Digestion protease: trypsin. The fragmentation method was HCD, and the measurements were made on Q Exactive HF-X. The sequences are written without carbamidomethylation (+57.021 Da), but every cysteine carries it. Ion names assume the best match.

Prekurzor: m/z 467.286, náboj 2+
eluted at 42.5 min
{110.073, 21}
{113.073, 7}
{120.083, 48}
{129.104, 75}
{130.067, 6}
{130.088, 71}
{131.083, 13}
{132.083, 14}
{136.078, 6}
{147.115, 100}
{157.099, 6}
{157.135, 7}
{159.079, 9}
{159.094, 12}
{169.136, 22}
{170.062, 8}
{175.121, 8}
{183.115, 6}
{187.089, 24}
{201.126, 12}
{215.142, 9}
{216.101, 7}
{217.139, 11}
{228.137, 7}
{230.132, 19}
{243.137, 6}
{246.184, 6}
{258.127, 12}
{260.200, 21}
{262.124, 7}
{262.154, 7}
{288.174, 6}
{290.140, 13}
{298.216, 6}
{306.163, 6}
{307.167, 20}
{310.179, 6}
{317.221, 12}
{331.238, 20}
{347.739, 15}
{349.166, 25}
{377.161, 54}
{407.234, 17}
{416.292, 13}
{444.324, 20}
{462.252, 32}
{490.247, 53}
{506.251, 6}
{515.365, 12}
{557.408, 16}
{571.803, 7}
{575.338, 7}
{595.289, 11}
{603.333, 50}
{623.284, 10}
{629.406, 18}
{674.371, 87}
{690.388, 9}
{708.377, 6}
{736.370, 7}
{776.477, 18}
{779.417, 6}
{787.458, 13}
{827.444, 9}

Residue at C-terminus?
K = lysine.

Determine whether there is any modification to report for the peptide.
Yes, the peptide bears cyclisation to pyroglutamate on the N-terminus.

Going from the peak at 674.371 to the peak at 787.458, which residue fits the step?
They sit 113.087 apart, and that matches leucine or isoleucine (L/I) (residue mass 113.084).

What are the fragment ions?
147.12 y1; 260.20 y2; 331.24 y3; 444.32 y4; 557.41 y5; 347.74 y6²⁺; 377.16 b4; 490.25 b5; 603.33 b6; 674.37 b7; 787.46 b8; 129.10 y1-H2O; 130.09 y1-NH3; 349.17 a4; 462.25 a5; 575.34 a6; 298.22 int IIA; 110.07 H immonium

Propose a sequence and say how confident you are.
(-17.03)-QGAHIIALK, confident, 99%
Probably co-isolated: GTFNVVAVK/2 at m/z 467.78, with 159.08 b2; 246.18 y2; 317.22 y3; 416.29 y4; 515.37 y5; 629.41 y6; 776.48 y7